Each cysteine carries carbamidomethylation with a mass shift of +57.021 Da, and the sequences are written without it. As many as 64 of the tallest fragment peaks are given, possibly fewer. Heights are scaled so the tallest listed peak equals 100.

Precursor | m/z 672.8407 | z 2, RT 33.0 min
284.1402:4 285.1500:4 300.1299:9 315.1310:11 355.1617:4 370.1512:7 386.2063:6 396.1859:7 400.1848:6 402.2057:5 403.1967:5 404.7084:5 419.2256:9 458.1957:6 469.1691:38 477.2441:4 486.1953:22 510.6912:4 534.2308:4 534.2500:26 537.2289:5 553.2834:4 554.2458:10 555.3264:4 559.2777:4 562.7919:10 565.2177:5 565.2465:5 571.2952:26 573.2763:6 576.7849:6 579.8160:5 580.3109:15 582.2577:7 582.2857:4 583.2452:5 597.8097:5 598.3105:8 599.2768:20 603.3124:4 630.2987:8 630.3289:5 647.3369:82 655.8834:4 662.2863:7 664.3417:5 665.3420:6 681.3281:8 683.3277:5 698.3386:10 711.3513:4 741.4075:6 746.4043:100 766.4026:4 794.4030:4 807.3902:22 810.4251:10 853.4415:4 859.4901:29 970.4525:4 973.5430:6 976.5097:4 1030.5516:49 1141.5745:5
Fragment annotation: 419.2256 (y4); 534.2500 (y5); 647.3369 (y6); 746.4043 (y7); 859.4901 (y8); 973.5430 (y9); 1030.5516 (y10); 579.8160 (y11^2); 315.1310 (b3); 486.1953 (b5); 599.2768 (b6); 698.3386 (b7); 402.2057 (y4-NH3); 1141.5745 (y11-NH3); 571.2952 (y11-NH3^2); 469.1691 (b5-NH3); 582.2577 (b6-NH3); 681.3281 (b7-NH3); 794.4030 (b8-NH3); 300.1299 (int QGN)
Sequences that fit:
1. DAQGNIVLDTNGK	confident
Monoisotopic mass: 1343.6681 Da; Precursor mass error: -0.9 ppm; Backbone bonds with an ion: 8 of 12; From protein: TonB-linked outer membrane protein, SusC/RagA family (SAMN05444388_12128, A0A1M5VZ16); Residues: 835-847

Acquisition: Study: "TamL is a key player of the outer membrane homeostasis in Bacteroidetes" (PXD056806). In terms of species, the sample is from Flavobacterium johnsoniae. Proteins were cut into peptides with trypsin. Data were collected on timsTOF Pro.